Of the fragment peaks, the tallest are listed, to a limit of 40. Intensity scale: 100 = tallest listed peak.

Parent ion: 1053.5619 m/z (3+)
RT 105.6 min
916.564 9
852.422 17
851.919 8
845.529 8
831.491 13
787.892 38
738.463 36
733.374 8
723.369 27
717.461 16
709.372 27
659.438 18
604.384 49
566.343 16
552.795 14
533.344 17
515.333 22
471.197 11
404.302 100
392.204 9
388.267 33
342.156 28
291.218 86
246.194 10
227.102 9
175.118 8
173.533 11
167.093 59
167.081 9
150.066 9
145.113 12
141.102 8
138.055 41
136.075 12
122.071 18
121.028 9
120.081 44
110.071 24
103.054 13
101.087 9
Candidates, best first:
#1 [+144.1021]-K[+144.1021]LEGDASDFH[+57.0215]EQIADLQAQIAELK[+144.1021], 70%
Precursor neutral mass: 3157.664 Da
Fragment ions: 291.218 [y1], 404.302 [y2], 533.344 [y3], 604.384 [y4], 717.461 [y5], 845.529 [y6], 916.564 [y7], 659.438 [b3], 831.491 [b5], 552.795 [b8²⁺], 723.369 [b10²⁺], 787.892 [b11²⁺], 851.919 [b12²⁺], 515.333 [y3-H2O], 342.156 [internal FH[+57.0215]], 110.071 [imm(H)], 120.081 [imm(F)]

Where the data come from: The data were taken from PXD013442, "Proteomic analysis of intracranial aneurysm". The sample was taken from Homo sapiens. Experimental condition: material: brain vessel tissue; groups in itraq mix: control and three intracranial aneurysm subgroups (pooled). Protein cleavage by trypsin. The instrument in this experiment was LTQ Orbitrap; ions were fragmented by HCD.